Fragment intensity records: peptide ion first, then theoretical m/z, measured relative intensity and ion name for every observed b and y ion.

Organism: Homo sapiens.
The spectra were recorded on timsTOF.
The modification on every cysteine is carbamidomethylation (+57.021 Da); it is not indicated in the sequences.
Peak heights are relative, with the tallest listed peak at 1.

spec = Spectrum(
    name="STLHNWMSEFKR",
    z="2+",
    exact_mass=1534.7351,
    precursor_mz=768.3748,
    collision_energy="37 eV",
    mzs=[439.230,450.282,553.273,579.325,666.357,739.352,797.397,870.393,983.477,1097.520,1234.579,1361.631],
    intensities=[0.704,0.780,0.441,0.441,0.763,0.687,0.568,0.729,0.331,0.915,0.365,1.000],
    annotation=["b(4)","y(3)","b(5)","y(4)","y(5)","b(6)","y(6)","b(7)","y(7)","y(8)","y(9)","b(11)"]
)

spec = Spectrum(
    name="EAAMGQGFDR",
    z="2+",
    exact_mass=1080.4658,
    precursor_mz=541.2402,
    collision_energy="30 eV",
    mzs=[272.124,290.146,403.165,437.214,460.186,494.236,588.245,622.294,645.266,679.316,810.356,881.393,952.431],
    intensities=[0.103,0.117,0.066,0.241,0.108,0.435,0.073,0.150,0.091,1.000,0.365,0.347,0.104],
    annotation=["b(3)","y(2)","b(4)","y(3)","b(5)","y(4)","b(6)","y(5)","b(7)","y(6)","y(7)","y(8)","y(9)"]
)

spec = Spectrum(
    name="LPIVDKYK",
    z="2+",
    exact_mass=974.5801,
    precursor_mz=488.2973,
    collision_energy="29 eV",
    mzs=[211.144,310.176,438.271,538.324,553.298,652.366,765.451,829.482,862.503],
    intensities=[0.552,0.207,0.502,0.379,0.488,0.606,0.803,0.128,1.000],
    annotation=["b(2)","y(2)","y(3)","b(5)","y(4)","y(5)","y(6)","b(7)","y(7)"]
)

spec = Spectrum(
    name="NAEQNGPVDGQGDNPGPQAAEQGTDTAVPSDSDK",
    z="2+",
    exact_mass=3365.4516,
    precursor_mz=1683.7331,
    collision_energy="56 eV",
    mzs=[648.284,747.352,919.437,925.401,1493.625],
    intensities=[0.787,0.586,0.520,1.000,0.586],
    annotation=["y(6)","y(7)","y(9)","b(9)","b(15)"]
)

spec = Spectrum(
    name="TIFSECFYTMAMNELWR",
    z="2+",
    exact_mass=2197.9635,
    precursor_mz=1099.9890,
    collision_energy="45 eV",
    mzs=[361.198,474.282,603.325,717.368,738.313,848.408,885.381,919.445,1050.486,1151.534,1314.597],
    intensities=[1.000,0.238,0.434,0.213,0.230,0.311,0.221,0.234,0.187,0.238,0.192],
    annotation=["y(2)","y(3)","y(4)","y(5)","b(6)","y(6)","b(7)","y(7)","y(8)","y(9)","y(10)"]
)

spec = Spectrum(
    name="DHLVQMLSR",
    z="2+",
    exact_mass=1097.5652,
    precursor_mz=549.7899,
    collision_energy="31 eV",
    mzs=[253.093,366.177,465.246,506.276,593.304,634.334,724.345,733.403,837.429,846.487],
    intensities=[1.000,0.566,0.428,0.275,0.175,0.677,0.159,0.878,0.243,0.852],
    annotation=["b(2)","b(3)","b(4)","y(4)","b(5)","y(5)","b(6)","y(6)","b(7)","y(7)"]
)

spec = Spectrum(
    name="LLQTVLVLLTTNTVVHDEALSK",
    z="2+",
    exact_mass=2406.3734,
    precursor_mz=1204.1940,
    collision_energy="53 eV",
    mzs=[355.234,555.350,662.336,668.434,767.503,799.394,898.463,993.671,1098.579,1313.670,1414.717,1527.801],
    intensities=[1.000,0.737,0.474,0.599,0.628,0.394,0.328,0.350,0.226,0.343,0.226,0.445],
    annotation=["b(3)","b(5)","y(6)","b(6)","b(7)","y(7)","y(8)","b(9)","y(10)","y(12)","y(13)","y(14)"]
)

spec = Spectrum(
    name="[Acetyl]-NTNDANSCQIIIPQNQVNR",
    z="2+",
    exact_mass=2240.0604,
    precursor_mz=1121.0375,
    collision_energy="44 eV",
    mzs=[289.162,388.230,516.289,558.215,630.332,672.258,758.390,759.290,855.443,919.321,968.527,1047.380,1081.611,1160.464,1194.695,1273.548,1322.754,1386.632,1482.785,1483.685,1569.817],
    intensities=[0.616,0.371,0.384,0.729,0.503,0.444,0.384,0.404,0.781,0.417,0.510,0.483,0.477,0.470,0.305,0.305,0.192,1.000,0.192,0.318,0.139],
    annotation=["y(2)","y(3)","y(4)","b(5)","y(5)","b(6)","y(6)","b(7)","y(7)","b(8)","y(8)","b(9)","y(9)","b(10)","y(10)","b(11)","y(11)","b(12)","y(12)","b(13)","y(13)"]
)